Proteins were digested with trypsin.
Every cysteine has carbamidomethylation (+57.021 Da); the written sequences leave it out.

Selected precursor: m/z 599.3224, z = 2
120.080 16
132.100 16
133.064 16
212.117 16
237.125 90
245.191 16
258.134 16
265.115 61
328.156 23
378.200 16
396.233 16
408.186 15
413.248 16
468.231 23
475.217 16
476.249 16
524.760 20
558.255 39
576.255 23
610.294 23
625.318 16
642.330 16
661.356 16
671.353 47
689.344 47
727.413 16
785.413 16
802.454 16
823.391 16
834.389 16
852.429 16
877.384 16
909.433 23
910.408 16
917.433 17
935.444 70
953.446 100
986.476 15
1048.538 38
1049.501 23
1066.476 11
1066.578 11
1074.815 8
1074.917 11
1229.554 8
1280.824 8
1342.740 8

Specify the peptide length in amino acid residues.
The peptide has 10 residues.

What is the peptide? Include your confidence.
TYLPTFETII
Reliability: 99%

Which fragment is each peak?
120.080 → immonium F
132.100 → y1
237.125 → a2
245.191 → y2
265.115 → b2
378.200 → b3
475.217 → PTFE internal
689.344 → PTFETI internal
834.389 → b7-H2O
852.429 → b7
935.444 → b8-H2O
953.446 → b8
1048.538 → b9-H2O

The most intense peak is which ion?
The m/z 953.446 peak is b8, meaning the first 8 residues (TYLPTFET), charge 1+.

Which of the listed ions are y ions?
y1 and y2.

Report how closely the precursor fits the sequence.
Calculated m/z: 599.3237; error: -2.2 ppm.